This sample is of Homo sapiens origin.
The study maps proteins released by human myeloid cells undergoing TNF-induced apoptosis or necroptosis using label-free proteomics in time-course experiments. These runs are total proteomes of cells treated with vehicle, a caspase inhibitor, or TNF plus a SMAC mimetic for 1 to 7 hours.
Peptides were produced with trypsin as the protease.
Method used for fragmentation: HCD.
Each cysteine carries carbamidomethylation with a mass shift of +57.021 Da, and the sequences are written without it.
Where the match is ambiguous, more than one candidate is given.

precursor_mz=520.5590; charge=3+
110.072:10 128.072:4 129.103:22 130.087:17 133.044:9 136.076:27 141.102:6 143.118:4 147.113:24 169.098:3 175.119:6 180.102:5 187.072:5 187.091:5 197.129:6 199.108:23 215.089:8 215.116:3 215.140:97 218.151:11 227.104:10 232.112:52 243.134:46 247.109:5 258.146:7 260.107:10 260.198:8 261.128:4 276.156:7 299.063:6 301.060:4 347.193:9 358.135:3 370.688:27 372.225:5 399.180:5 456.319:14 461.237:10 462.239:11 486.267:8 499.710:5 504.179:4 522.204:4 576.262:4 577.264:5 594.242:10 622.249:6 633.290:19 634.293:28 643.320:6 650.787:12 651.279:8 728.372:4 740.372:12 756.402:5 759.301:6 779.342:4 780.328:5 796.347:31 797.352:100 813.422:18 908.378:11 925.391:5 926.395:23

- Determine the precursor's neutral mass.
  1558.655 Da [(m/z − 1.00728) × 3].

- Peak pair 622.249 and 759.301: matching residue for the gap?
  It works out to 137.052, which fits histidine (H) (residue mass 137.059).

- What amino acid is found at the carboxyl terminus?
  Lysine (K).

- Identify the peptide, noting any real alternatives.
  1) CVLGDQQHCDEAK [0.99]

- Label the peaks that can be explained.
  imm(H) 110.072
y1-H2O 129.103
y1-NH3 130.087
a1 133.044
y1 147.113
y2 218.151
a2 232.112
b2 260.107
y3 347.193
y8-NH3(2+) 499.710
y10(2+) 594.242
y5 622.249
y11(2+) 650.787
y6 759.301

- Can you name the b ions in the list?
  b2.

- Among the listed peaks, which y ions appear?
  y1, y2, y3, y5, y6, y10 and y11.

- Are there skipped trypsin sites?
  It has none.